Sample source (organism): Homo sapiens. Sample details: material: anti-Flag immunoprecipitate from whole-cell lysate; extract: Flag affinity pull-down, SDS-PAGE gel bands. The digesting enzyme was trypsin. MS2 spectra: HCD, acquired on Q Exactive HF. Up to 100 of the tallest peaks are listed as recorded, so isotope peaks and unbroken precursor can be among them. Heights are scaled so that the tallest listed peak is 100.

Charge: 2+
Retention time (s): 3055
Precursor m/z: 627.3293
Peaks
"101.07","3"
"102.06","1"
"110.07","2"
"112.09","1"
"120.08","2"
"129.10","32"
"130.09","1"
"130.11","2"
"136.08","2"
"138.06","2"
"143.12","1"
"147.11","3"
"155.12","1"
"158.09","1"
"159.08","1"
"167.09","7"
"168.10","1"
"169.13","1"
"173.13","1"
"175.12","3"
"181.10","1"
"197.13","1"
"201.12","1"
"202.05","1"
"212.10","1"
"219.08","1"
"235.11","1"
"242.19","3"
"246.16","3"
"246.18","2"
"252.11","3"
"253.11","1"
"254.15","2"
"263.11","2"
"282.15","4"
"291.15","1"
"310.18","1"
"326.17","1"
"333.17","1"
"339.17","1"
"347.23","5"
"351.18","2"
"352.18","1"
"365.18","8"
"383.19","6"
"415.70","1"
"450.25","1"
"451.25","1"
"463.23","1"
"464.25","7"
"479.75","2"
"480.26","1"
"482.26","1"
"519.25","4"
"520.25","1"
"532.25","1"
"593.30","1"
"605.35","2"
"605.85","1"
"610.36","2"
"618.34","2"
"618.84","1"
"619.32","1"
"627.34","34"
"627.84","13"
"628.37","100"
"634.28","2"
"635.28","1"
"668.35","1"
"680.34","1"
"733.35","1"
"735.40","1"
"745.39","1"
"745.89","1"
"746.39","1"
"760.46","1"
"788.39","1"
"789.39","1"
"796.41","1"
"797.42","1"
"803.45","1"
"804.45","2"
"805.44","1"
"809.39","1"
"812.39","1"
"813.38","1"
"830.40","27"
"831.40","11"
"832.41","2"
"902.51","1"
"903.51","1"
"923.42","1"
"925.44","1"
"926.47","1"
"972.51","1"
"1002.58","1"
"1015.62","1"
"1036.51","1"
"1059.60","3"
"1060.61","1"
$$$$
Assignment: (-18.01)-EALKPVDSGEAR
Confidence: 0.75
Other possibilities: something unlisted (prob. 0.25)
Measured neutral mass: 1252.644 Da
Annotated peaks:
mz,ion
175.12,y1
246.16,y2
519.25,y5
634.28,y6
733.35,y7
830.40,y8
415.70,y8(2+)
479.75,y9(2+)
735.40,b7
158.09,y1-NH3
812.39,y8-H2O
813.38,y8-NH3
102.06,immonium E
112.09,immonium R-NH3
480.26,y9(2+) iso1
520.25,y5 iso1
635.28,y6 iso1
831.40,y8 iso1
832.41,y8 iso2